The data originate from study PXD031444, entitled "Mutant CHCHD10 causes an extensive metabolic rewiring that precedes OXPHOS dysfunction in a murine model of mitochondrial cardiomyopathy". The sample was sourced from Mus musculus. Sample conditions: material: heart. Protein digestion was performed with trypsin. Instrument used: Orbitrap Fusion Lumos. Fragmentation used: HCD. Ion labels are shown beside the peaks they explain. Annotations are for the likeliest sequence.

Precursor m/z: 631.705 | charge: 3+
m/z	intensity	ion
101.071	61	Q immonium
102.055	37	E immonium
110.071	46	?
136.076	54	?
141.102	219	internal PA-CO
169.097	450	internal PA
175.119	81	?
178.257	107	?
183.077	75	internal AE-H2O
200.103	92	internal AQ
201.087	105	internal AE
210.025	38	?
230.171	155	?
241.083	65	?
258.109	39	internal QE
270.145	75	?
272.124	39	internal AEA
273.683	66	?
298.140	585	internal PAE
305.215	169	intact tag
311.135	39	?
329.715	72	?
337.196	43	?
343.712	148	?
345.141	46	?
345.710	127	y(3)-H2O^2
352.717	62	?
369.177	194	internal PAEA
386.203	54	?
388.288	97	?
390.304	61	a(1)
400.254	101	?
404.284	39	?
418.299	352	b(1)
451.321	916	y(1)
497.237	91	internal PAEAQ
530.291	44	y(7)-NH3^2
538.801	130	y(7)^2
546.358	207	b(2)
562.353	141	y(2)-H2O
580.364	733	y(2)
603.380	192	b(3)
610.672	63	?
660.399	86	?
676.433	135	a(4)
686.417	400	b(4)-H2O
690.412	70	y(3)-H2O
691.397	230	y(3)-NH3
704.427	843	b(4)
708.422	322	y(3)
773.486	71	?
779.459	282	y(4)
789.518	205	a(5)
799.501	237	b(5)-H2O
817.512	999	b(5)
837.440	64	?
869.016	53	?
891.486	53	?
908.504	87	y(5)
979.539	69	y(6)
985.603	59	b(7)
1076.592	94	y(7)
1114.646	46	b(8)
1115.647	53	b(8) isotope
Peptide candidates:
  [+304.2071]-LQGTLPAEAQEK[+304.2071]	99%
Modifications: a TMTpro tag on the N-terminus and a TMTpro tag on K12
Elemental formula: C71[13C]14H143N17[15N]4O26
Calculated monoisotopic mass: 1892.0864 Da
Intensity explained: 84%
Bond coverage: 11 of 11
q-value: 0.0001
Source protein: Complement C5 (C5, P06684)
Protein positions: 1133-1144
Order not shown by the fragments: none